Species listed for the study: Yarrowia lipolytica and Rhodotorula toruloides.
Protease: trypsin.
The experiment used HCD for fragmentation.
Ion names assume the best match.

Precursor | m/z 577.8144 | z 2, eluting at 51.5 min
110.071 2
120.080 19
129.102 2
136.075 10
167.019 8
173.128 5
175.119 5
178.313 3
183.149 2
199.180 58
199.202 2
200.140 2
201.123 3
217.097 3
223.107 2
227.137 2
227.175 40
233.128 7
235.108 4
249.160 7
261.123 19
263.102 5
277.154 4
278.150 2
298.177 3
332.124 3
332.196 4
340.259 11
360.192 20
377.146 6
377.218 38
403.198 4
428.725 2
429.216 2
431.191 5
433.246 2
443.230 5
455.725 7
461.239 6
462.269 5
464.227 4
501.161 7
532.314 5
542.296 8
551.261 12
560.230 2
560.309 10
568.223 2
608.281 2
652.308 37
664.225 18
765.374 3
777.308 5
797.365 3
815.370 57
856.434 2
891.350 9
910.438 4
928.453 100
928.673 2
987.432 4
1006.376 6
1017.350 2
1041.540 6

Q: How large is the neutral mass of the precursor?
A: It is 1153.614 Da, since (m/z − 1.00728) × 2 gives that value.

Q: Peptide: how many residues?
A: Its length is 10 residues.

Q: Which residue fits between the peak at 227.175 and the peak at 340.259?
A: The observed gap, 113.084, agrees with the residue mass of leucine or isoleucine (L/I), 113.084.

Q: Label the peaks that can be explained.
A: 136.08 Imm-Y; 175.12 y1; 199.18 a2; 227.18 b2; 249.16 internal LY-CO; 277.15 internal LY; 340.26 b3; 377.15 internal SSMA; 455.73 y8-H2O 2+; 464.23 y4; 551.26 y5; 652.31 y6; 797.37 y7-H2O; 815.37 y7; 910.44 y8-H2O; 928.45 y8; 1041.54 y9

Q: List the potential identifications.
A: IILYTSSMAR - 99%

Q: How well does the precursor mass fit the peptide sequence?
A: Theoretical m/z 577.8155; mass error -2.0 ppm.

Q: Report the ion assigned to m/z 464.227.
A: The ion y4 accounts for m/z 464.227: the last 4 residues (SMAR), charge 1+.

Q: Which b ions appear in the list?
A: b2 and b3.